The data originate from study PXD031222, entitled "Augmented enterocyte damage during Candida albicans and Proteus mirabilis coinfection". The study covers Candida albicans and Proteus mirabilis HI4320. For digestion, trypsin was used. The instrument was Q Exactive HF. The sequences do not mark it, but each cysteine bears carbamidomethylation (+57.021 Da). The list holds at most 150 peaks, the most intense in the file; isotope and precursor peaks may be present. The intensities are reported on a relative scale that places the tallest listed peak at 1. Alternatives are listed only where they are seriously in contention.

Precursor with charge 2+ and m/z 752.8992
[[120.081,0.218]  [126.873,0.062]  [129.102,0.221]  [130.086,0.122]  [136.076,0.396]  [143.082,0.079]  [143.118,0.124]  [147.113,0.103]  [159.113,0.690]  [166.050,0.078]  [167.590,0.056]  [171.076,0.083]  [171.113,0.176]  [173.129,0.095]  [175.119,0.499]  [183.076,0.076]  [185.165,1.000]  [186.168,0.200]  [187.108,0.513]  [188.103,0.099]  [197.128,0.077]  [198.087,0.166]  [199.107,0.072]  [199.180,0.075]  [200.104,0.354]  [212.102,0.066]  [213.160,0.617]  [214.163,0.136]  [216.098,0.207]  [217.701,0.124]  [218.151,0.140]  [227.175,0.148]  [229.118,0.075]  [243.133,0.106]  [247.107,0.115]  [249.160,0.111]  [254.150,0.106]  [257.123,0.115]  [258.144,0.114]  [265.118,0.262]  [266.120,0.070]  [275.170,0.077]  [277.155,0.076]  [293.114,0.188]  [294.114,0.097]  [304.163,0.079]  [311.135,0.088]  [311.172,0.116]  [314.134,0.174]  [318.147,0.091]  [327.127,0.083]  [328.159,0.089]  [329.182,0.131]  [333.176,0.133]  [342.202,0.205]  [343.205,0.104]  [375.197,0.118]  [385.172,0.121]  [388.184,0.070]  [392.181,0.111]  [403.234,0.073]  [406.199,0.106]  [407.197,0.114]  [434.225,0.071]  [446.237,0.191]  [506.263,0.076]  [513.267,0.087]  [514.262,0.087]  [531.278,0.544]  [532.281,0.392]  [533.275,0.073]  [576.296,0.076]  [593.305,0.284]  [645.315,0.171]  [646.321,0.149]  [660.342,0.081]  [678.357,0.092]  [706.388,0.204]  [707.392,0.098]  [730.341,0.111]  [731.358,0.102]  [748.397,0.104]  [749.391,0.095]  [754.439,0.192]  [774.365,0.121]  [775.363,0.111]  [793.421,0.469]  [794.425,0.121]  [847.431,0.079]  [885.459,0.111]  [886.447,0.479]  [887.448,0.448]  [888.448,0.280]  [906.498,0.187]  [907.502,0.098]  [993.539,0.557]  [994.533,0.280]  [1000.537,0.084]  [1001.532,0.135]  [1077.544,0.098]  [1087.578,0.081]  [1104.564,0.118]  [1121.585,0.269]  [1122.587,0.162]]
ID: LVEYLLENPTDAK
Conf.: 0.99
Molecular formula: C68H109N15O23 | Monoisotopic mass: 1503.7821 Da | Precursor mass error: +1.2 ppm | Bond coverage: 10 of 12 | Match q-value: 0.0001 | Organism: Proteus mirabilis | Order not shown by the fragments: L1-V2
Fragment assignments: 129.10 y1-H2O+, 130.09 y1-NH3+, 136.08 imm(Y), 147.11 y1+, 185.17 a2+, 186.17 a2+ iso1, 213.16 b2+, 214.16 b2+ iso1, 218.15 y2+, 314.13 int. PTD, 333.18 y3+, 342.20 b3+, 343.21 b3+ iso1, 385.17 int. PTDA, 388.18 int. EYL-H2O, 392.18 int. VEY, 406.20 int. EYL, 434.23 y4+, 513.27 y5-H2O+, 531.28 y5+, 532.28 y5+ iso1, 645.32 y6+, 774.37 y7+, 775.36 y7+ iso1, 1000.54 y9+